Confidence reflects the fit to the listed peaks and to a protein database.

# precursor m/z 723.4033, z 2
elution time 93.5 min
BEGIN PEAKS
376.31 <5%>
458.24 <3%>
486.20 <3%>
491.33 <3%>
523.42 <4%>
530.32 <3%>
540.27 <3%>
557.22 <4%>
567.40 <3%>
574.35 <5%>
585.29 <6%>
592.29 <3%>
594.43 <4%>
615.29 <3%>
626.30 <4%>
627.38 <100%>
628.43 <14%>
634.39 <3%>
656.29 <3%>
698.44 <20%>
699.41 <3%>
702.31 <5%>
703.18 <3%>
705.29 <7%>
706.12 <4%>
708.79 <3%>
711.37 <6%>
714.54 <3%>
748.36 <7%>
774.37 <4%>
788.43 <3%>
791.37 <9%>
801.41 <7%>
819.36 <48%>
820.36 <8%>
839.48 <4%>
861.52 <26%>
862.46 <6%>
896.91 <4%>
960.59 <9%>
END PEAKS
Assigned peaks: 376.31 (y1), 458.24 (a4), 486.20 (b4), 530.32 (y3), 585.29 (b5), 627.38 (y4), 628.43 (y4 iso1), 698.44 (y5), 699.41 (y5 iso1), 748.36 (b6), 791.37 (a7), 801.41 (b7-H2O), 819.36 (b7), 820.36 (b7 iso1), 861.52 (y6), 862.46 (y6 iso1), 960.59 (y7)
Interpretation: WEGLVYAPPGK[+229.1629] (99%)
Modified residues: a TMT 6/10/11-plex tag on K11
Formula: C67[13C]4H105N14[15N]O17
Theoretical neutral mass: 1444.7917 Da
Explained intensity: 76%
Backbone bonds with an ion: 6 of 10
Residues whose order the peaks leave open: W1-L4, P9-G10

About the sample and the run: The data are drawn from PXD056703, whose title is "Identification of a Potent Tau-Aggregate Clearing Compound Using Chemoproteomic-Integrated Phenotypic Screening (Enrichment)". The biological source of the sample is Homo sapiens. The protease here was trypsin. How were the spectra acquired? On Orbitrap Fusion Lumos, using CID. The fragment scans are low resolution (about ±0.5 m/z).